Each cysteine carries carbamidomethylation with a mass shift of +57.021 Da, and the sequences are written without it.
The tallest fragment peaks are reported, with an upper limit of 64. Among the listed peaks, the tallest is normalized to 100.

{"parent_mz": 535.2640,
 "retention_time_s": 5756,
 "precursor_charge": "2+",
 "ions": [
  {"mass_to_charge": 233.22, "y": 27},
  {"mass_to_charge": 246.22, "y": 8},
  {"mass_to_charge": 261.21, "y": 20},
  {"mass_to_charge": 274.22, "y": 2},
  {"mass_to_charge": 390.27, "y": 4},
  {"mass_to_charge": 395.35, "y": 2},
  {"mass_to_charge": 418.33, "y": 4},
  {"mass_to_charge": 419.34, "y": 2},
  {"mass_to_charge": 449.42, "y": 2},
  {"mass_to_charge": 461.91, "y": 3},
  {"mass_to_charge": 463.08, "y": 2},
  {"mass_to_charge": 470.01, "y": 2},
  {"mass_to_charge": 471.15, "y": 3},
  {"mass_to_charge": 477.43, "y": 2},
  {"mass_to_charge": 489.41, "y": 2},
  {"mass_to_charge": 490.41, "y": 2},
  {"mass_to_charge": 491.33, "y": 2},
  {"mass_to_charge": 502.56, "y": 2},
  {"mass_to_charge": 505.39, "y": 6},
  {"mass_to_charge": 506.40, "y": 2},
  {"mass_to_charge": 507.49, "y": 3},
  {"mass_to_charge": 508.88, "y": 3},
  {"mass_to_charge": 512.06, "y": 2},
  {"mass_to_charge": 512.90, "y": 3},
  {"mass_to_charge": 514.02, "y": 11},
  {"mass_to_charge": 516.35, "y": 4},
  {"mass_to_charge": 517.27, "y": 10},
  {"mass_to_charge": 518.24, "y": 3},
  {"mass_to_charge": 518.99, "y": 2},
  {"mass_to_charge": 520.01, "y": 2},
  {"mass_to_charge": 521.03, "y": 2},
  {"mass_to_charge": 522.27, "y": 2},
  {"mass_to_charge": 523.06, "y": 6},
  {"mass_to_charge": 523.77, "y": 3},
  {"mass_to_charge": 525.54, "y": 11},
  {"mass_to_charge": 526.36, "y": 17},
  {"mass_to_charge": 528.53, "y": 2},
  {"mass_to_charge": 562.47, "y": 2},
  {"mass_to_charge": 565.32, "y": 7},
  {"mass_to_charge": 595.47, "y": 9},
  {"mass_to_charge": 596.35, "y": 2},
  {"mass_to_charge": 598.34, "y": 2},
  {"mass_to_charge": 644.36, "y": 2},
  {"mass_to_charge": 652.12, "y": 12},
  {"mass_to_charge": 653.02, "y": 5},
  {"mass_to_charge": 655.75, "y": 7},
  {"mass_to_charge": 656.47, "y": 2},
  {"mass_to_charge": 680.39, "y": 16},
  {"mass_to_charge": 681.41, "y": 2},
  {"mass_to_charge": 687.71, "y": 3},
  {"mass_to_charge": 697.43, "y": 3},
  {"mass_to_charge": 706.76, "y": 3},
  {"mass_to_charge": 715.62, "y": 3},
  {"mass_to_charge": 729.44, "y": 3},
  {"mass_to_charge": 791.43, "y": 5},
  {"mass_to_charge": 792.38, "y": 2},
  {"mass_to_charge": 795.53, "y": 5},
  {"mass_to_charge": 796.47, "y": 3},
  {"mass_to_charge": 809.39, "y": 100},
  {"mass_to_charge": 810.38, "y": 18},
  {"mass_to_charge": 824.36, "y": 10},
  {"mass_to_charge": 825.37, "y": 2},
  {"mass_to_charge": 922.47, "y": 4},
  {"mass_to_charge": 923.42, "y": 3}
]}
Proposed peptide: FLEDFGDVK (confidence 0.99)
Calculated mass: 1068.5128 Da
Precursor error: +0.6 ppm
Matched peaks: 809.39 -> y(7), 233.22 -> a(2), 261.21 -> b(2), 810.38 -> y(7) M+1, 526.36 -> precursor-H2O^2, 680.39 -> y(6), 824.36 -> b(7), 246.22 -> y(2), 565.32 -> y(5), 505.39 -> b(4), 791.43 -> y(7)-H2O, 418.33 -> y(4), 390.27 -> b(3), 922.47 -> y(8), 923.42 -> b(8), 506.40 -> b(4) M+1, 825.37 -> b(7) M+1

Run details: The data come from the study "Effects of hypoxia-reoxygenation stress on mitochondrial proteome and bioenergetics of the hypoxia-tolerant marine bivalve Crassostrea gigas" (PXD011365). The sample analysed here came from Magallana gigas. Recorded for this sample: material: gill mitochondria; extract: phosphoprotein-enriched mitochondrial proteins. Enzymatic digestion was performed using trypsin. Fragmentation was carried out by CID. Fragment tolerance: 0.5 m/z.